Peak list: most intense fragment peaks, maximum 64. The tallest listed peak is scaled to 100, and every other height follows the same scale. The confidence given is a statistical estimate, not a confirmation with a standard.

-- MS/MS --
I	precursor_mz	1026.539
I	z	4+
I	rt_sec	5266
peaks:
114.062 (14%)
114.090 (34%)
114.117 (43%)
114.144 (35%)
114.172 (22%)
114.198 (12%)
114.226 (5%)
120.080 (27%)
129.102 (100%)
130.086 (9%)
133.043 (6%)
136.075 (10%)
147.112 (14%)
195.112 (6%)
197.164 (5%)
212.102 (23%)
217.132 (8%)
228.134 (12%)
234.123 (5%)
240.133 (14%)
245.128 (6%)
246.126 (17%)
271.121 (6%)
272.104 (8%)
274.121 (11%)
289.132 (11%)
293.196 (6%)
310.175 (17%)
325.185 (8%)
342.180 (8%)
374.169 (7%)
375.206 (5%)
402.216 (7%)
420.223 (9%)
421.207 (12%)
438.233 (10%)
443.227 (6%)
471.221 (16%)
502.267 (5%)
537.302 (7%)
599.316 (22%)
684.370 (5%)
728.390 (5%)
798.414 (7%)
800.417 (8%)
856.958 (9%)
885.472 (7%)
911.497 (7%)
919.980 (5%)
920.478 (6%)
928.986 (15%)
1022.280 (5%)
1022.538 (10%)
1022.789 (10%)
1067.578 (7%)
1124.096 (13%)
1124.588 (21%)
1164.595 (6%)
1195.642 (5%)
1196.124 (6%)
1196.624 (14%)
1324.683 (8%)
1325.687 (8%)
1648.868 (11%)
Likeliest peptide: KC(cam)ILQMTRPVVEGSLGSPPFEKPNIEQGVLNFVQYK
Assignment confidence: 99%
PTMs: carbamidomethylation on C2
Chemical formula: C185H296N48O53S2
Monoisotopic mass: 4102.1384 Da
Share of listed intensity explained: 63%
Backbone bonds with an ion: 19 of 35
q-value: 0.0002
Protein match: Histone acetyltransferase KAT2A (KAT2A, Q92830)
Location: 207-242
Measured neutral mass: 4102.127 Da
What each peak is:
  120.080 imm. F
  129.102 y1-H2O
  130.086 y1-NH3
  133.043 imm. C(cam)
  136.075 imm. Y
  147.112 y1
  271.121 b2-H2O
  272.104 b2-NH3
  289.132 b2
  310.175 y2
  325.185 int PNI
  342.180 int PPF
  374.169 int PFE
  402.216 b3
  420.223 y3-H2O
  421.207 y3-NH3
  438.233 y3
  471.221 int PPFE
  502.267 int PFEK
  537.302 y4
  599.316 int PPFEK
  684.370 y5
  728.390 b12^2
  798.414 y6
  800.417 b14^2
  856.958 b15^2
  885.472 b16^2
  911.497 y7
  919.980 b17-H2O^2
  920.478 b17-NH3^2
  928.986 b17^2
  1022.280 parent-NH3^4
  1022.538 parent-NH3^4 isotope
  1022.789 parent-NH3^4 2nd isotope
  1067.578 y9
  1124.096 y19^2
  1124.588 y19^2 isotope
  1195.642 y10
  1196.124 y21^2
  1196.624 y21^2 isotope
  1324.683 y11
  1325.687 y35^3
  1648.868 y14

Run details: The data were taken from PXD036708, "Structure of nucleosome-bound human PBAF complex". Organism of origin: Homo sapiens. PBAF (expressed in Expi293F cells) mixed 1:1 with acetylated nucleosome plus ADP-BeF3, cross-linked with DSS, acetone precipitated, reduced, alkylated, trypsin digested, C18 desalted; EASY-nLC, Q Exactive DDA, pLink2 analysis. Conditions of this sample: strain: Expi293F; material: purified recombinant PBAF complex bound to acetylated nucleosome; treatment: DSS cross-linking with ADP-BeF3. Protein digestion was performed with trypsin. Spectra were recorded on Q Exactive using HCD fragmentation.